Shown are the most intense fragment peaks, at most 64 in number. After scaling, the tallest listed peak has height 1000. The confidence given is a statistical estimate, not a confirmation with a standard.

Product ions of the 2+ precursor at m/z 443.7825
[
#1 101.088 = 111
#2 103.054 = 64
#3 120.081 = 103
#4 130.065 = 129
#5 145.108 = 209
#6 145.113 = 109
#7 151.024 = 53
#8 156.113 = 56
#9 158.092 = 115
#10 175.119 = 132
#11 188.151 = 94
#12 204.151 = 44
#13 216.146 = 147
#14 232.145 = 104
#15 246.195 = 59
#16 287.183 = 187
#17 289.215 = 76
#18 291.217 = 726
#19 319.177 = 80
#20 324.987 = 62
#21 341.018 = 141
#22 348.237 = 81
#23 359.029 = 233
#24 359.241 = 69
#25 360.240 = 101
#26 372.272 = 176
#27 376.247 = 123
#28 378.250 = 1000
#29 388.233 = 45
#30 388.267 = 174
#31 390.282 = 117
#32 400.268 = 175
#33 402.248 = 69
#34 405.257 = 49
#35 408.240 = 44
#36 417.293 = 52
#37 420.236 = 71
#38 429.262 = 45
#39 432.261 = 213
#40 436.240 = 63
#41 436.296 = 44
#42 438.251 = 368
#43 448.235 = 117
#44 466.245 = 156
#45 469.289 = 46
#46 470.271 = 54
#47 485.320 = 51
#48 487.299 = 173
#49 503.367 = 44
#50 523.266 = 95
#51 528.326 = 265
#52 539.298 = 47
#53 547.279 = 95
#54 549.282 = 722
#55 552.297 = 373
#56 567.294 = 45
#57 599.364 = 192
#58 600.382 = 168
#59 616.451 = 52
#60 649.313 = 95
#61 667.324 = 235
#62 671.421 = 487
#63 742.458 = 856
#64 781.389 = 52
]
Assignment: [+144.1021]-AAIQALR (favoured, 70%); or [+144.1021]-AALQAIR (outside chance, 30%)
Precursor neutral mass: 885.550 Da
Peak annotations under the best match:
- intact tag, 145.108
- y1-NH3, 158.092
- y1, 175.119
- a1, 188.151
- b1, 216.146
- b2, 287.183
- y3, 359.241
- a3, 372.272
- b3, 400.268
- y4-H2O, 469.289
- y4-NH3, 470.271
- y4, 487.299
- b4, 528.326
- b5, 599.364
- y5, 600.382
- y6, 671.421

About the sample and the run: Species: Homo sapiens. Conditions of this sample: material: brain vessel tissue; groups in itraq mix: control and three intracranial aneurysm subgroups (pooled). Peptides were generated by digestion with trypsin. Instrument used: LTQ Orbitrap. Fragmentation used: HCD.